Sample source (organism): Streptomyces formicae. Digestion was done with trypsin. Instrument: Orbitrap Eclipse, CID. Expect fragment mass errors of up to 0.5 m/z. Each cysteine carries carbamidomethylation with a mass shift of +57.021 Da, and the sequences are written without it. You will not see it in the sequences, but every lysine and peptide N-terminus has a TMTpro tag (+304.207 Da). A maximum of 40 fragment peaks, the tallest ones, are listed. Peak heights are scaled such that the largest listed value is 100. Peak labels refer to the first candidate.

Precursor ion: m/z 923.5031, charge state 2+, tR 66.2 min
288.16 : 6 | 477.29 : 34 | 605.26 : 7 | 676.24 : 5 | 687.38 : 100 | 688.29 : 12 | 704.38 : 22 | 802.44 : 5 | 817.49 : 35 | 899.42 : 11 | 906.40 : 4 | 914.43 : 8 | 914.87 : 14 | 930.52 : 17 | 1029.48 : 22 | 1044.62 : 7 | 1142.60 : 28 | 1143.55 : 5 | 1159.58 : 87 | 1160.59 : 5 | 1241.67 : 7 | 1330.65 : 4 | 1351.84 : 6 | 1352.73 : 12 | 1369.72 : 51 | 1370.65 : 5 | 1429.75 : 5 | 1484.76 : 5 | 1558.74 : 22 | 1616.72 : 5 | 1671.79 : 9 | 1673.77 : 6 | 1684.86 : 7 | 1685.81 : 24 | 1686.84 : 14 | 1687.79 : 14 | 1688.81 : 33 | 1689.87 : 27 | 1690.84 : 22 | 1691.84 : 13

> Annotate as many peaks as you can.
y2 288.16; y6 687.38; y7 802.44; y9 1029.48; y10 1142.60; y11 1241.67; y12 1369.72; y13 1484.76; b2 477.29; b3 605.26; b4 704.38; b5 817.49; b6 930.52; b7 1044.62; b8 1159.58; b10 1330.65; b11 1429.75; b12 1558.74; b13 1671.79; y8-17 899.42; y12-18 1351.84; y12-17 1352.73; precursor-18(2+) 914.43; y6 M+1 688.29; y10 M+1 1143.55; b8 M+1 1160.59; y12 M+1 1370.65

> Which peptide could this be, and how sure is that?
GDQVLINDGNVELR
Confidence: 99%
Not ruled out: n/a